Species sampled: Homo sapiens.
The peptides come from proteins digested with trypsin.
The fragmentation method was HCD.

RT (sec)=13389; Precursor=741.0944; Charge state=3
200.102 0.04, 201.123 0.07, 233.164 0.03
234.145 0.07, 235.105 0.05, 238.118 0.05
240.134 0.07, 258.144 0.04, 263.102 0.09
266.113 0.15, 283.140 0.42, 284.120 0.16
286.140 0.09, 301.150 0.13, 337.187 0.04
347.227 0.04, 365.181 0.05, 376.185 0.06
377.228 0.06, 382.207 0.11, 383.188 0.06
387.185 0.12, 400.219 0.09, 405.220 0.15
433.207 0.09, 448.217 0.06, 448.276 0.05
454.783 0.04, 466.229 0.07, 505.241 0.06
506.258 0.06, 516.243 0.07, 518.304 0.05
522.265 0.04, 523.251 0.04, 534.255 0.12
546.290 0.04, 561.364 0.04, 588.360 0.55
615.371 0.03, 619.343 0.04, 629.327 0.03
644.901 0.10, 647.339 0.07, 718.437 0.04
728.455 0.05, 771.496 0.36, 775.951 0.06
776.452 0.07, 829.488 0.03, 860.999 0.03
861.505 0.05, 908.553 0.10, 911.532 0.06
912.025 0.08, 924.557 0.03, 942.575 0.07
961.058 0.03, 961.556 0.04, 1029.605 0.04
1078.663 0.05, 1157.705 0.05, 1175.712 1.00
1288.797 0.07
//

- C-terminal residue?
  Lysine [K].

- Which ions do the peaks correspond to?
  y2+	234.145
y3+	347.227
y4+	448.276
y5+	561.364
y7+	771.496
y8+	908.553
y8++	454.783
y10+	1078.663
y11+	1175.712
y11++	588.360
y12+	1288.797
y12++	644.901
y13++	718.437
y14++	775.951
y16++	860.999
y17++	911.532
y18++	961.058
b2+	301.150
b3+	400.219
y11-H2O+	1157.705
b2-H2O+	283.140
b2-NH3+	284.120
b3-H2O+	382.207
b3-NH3+	383.188
internal VT	201.123
internal DF-CO	235.105
internal VTG-H2O	240.134
internal VTG	258.144
internal DF	263.102
internal GLD	286.140
internal LDF	376.185
internal TGLD	387.185
internal GLDF	433.207
y14++ isotope	776.452
y16++ isotope	861.505
y17++ isotope	912.025
y18++ isotope	961.556

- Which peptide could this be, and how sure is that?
  (carb)-Q(deam)KVTGLDFIPGLHPILTLSK, 99%

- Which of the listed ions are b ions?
  b2 and b3.

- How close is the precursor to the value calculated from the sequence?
  The theoretical value, m/z 741.0912, yields a relative error of +4.3 ppm.

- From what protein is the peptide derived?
  Leptin (LEP, P41159), residues 55 to 74.

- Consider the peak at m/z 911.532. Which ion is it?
  m/z 911.532 is labelled y17++, which refers to the last 17 residues (TGLDFIPGLHPILTLSK), charge 2+.